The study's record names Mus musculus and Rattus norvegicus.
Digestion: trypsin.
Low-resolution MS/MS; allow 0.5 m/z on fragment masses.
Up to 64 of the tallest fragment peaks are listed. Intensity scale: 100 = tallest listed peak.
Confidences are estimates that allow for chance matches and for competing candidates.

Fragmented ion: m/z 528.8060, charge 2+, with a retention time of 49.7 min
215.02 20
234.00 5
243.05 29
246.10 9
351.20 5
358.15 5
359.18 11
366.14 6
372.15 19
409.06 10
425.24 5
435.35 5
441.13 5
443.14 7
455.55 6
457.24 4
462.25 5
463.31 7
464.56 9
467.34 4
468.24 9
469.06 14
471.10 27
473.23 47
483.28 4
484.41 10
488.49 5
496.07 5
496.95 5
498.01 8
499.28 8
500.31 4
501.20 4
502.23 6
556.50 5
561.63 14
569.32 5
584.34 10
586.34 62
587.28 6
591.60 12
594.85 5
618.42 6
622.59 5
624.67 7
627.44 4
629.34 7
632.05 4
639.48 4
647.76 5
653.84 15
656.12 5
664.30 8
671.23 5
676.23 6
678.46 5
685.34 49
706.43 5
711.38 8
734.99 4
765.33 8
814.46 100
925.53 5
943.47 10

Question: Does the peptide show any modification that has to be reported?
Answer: Yes. Present: formylation on S3.

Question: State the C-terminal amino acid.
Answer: R = arginine.

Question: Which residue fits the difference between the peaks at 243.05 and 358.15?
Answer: Gap of 115.10 observed, consistent with residue mass 115.03 for serine (S) with formylation.

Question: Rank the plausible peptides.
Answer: EIS[Formyl]ILNIAR
Confidence: 90%

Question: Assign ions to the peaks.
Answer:
mz,ion
215.02,a2
243.05,b2
246.10,y2
358.15,b3
359.18,y3
464.56,y8(2+)
471.10,b4
473.23,y4
569.32,y5-NH3
584.34,b5
586.34,y5
587.28,y5 13C
814.46,y7